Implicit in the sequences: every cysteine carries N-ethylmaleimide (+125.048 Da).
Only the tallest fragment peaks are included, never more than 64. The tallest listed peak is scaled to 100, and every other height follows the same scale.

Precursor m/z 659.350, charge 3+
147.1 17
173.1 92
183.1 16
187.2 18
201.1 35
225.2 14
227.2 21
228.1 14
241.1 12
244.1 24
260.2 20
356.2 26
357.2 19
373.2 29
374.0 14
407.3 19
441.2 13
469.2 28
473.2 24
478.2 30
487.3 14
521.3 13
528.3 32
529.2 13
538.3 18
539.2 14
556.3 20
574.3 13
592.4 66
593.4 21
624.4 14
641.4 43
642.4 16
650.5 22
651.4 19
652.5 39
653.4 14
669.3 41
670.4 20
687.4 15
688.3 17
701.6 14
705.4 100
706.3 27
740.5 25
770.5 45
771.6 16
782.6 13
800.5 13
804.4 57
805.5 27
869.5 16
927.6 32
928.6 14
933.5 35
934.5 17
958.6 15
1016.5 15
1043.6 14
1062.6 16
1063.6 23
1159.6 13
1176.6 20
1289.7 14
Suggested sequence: SLSNATIINEEVLNAM(ox)LK
Confidence: 99%
Elemental formula: C84H146N22O30S
Calculated monoisotopic mass: 1975.0296 Da
Backbone bonds with an ion: 14 of 17
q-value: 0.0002
Neutral mass: 1975.028 Da
Annotation:
147.1 17 y_1+
173.1 92 a_2+
183.1 16 b_2-H2O+
187.2 18 n/a
201.1 35 b_2+
225.2 14 n/a
227.2 21 n/a
228.1 14 n/a
241.1 12 n/a
244.1 24 n/a
260.2 20 y_2+
356.2 26 n/a
357.2 19 n/a
373.2 29 n/a
374.0 14 n/a
407.3 19 y_3+
441.2 13 n/a
469.2 28 n/a
473.2 24 b_5+
478.2 30 y_4+
487.3 14 n/a
521.3 13 n/a
528.3 32 n/a
529.2 13 n/a
538.3 18 n/a
539.2 14 n/a
556.3 20 b_6-H2O+
574.3 13 b_6+
592.4 66 y_5+
593.4 21 y_5+ iso1
624.4 14 n/a
641.4 43 n/a
642.4 16 n/a
650.5 22 n/a
651.4 19 n/a
652.5 39 n/a
653.4 14 n/a
669.3 41 b_7-H2O+
670.4 20 n/a
687.4 15 b_7+
688.3 17 y_6-NH3+
701.6 14 n/a
705.4 100 y_6+
706.3 27 y_6+ iso1
740.5 25 n/a
770.5 45 n/a
771.6 16 n/a
782.6 13 n/a
800.5 13 b_8+
804.4 57 y_7+
805.5 27 y_7+ iso1
869.5 16 n/a
927.6 32 n/a
928.6 14 n/a
933.5 35 y_8+
934.5 17 y_8+ iso1
958.6 15 n/a
1016.5 15 n/a
1043.6 14 b_10+
1062.6 16 y_9+
1063.6 23 n/a
1159.6 13 y_10-NH3+
1176.6 20 y_10+
1289.7 14 y_11+

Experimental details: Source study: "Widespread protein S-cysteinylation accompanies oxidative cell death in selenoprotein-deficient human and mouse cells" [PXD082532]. Species listed for the study: Homo sapiens and Mus musculus. In situ TCA precipitation, lysis with NEM thiol blocking, acetone re-precipitation, in-gel trypsin digestion; C18 nanoLC 130-min gradient, Orbitrap Fusion Lumos with FAIMS (-40/-55/-70 V), DDA with HCD and ion-trap MS2. Protein cleavage by trypsin. How were the spectra acquired? On Orbitrap Fusion Lumos, using HCD. Fragment tolerance: 0.5 m/z.